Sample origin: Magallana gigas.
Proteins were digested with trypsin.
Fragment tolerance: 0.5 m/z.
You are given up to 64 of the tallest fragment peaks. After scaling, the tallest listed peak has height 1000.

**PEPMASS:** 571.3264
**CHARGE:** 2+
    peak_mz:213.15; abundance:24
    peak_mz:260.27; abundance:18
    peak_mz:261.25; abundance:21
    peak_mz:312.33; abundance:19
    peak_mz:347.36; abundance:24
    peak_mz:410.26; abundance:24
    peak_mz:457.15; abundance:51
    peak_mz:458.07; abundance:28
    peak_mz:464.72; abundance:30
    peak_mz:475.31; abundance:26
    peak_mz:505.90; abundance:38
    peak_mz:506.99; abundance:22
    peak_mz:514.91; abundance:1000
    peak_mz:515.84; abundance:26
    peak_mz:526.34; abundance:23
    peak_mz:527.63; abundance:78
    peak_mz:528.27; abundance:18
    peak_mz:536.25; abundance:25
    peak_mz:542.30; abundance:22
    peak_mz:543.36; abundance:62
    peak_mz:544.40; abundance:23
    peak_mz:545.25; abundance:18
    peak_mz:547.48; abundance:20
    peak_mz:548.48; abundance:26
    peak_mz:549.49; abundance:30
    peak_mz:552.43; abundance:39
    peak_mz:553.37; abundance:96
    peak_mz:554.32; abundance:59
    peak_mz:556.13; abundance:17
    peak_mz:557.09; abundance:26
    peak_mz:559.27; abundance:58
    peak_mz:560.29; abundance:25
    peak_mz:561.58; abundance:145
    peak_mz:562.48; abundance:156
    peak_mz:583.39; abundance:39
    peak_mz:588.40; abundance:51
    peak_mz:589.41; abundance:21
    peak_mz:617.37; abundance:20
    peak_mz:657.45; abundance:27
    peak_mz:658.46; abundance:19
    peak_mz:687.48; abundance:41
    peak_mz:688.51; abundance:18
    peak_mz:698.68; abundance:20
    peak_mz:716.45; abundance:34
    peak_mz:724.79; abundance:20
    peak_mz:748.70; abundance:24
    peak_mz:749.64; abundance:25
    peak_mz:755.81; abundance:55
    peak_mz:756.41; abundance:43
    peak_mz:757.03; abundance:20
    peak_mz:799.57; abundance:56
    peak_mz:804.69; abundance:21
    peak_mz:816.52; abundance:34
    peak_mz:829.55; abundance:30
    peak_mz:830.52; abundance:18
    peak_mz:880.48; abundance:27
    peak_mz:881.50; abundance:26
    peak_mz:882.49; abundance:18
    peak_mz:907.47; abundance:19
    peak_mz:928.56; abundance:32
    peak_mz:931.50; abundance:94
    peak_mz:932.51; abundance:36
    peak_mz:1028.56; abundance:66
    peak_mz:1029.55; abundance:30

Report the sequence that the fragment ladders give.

The precursor m/z of 571.3264 at charge 2+ translates to a neutral mass of 1140.638 Da.

y ions in order from the C-terminus, measured from water plus a proton (19.018):
y2 260.27: +241.25 = possibly K/Q + L/I (order not shown)
y3 347.36: +87.09 = S
y4 475.31: +127.95 = K/Q
y5 588.40: +113.09 = L/I
y6 687.48: +99.08 = V
y7 816.52: +129.04 = E
y8 931.50: +114.98 = D
y9 1028.56: +97.06 = P
Whole peptide (MH+) minus the last y ion: 113.09 = L/I

These steps get as far as LPDEVL(K/Q)S[gap 241.25], leaving the gaps open. Leu and Ile weigh the same, so both are written L.

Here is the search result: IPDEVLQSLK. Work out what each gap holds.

241.25 = LK (calculated 241.179)
The whole peptide comes to 1140.639 Da, against 1140.638 measured.

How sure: very high
What each peak is:
260.27,y2
347.36,y3
475.31,y4
514.91,y9²⁺
526.34,a5
536.25,b5-H2O
554.32,b5
562.48,p-H2O²⁺
588.40,y5
589.41,y5 13C
687.48,y6
688.51,y6 13C
799.57,y7-NH3
816.52,y7
931.50,y8
932.51,y8 13C
1028.56,y9
1029.55,y9 13C